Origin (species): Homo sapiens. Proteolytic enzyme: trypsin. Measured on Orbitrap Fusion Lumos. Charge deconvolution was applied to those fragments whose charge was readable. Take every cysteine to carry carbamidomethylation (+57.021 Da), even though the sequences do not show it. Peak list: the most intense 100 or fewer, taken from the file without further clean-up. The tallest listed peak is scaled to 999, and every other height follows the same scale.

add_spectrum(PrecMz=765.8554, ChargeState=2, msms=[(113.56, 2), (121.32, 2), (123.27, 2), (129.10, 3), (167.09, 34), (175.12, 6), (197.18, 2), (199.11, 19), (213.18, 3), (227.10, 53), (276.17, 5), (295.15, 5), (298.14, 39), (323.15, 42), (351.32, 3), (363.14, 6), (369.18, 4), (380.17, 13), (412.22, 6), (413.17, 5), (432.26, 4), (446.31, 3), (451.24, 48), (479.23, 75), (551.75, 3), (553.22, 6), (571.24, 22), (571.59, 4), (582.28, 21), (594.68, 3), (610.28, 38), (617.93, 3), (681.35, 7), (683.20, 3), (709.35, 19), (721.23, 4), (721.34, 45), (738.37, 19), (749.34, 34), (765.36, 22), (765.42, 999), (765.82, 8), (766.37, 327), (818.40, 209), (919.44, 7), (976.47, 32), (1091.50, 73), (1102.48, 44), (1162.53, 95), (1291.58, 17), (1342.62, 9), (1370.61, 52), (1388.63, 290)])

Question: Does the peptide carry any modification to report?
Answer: Yes - formylation on S6.

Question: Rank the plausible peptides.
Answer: AAPEAS(+27.99)GTPSSDAVSR, good

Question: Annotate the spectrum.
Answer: 175.12 = y1, 432.26 = y4, 721.34 = y7, 818.40 = y8, 919.44 = y9, 976.47 = y10, 1091.50 = y11, 1162.53 = y12, 1291.58 = y13, 1388.63 = y14, 369.18 = b4, 1370.61 = y14-H2O, 199.11 = TP internal, 227.10 = PE internal, 298.14 = APE internal, 413.17 = PEAS(+27.99) internal, 571.24 = PEAS(+27.99)GT internal

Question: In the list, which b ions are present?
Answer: b4.